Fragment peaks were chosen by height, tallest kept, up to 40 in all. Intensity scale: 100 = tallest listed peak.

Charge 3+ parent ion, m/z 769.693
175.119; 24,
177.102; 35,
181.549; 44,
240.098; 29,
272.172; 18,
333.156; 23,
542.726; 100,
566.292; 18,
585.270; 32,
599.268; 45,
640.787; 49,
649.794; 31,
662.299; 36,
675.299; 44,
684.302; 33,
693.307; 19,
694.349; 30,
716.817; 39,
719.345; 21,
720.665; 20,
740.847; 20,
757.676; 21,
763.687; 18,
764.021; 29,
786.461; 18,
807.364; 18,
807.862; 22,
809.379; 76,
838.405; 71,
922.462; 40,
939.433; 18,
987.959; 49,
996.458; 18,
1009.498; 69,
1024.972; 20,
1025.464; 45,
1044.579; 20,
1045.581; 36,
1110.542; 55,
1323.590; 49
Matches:
- (cam)-FQSSHHSTDITSLDQYVER, favoured
Identified fragments: 175.119 = y1 +R | 566.292 = y4 +YVE | 694.349 = y5 +Q | 809.379 = y6 +D | 922.462 = y7 +L | 1009.498 = y8 +S | 1110.542 = y9 +T | 987.959 = y17 2+ | 333.156 = b2 +(cam)-FQ | 542.726 = b9 2+ | 599.268 = b10 2+ +I | 649.794 = b11 2+ +T | 693.307 = b12 2+ +S | 807.364 = b14 2+ +LD | 640.787 = b11-H2O 2+ | 684.302 = b12-H2O 2+ | 740.847 = b13-H2O 2+ | 177.102 = a1 | 763.687 = precursor-H2O 3+ | 764.021 = precursor-NH3 3+ | 807.862 = b14 2+ 13C

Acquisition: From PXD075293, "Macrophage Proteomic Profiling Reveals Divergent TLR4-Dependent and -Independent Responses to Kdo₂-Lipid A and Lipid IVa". Sample species: Mus musculus. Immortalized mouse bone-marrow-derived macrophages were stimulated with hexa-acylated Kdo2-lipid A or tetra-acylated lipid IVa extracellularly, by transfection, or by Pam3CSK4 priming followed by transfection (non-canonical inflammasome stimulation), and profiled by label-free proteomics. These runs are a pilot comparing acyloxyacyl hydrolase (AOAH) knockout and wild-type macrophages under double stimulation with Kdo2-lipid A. Recorded for this sample: strain: immortalized bone-marrow-derived macrophages (iBMDM); material: cells; genotype: wild type; treatment: Pam3CSK4 priming then transfected Kdo2-lipid A (double stimulation); time: 6 h priming then 24 h transfection. Protease used: trypsin. MS2 spectra: HCD, acquired on LTQ Orbitrap Elite.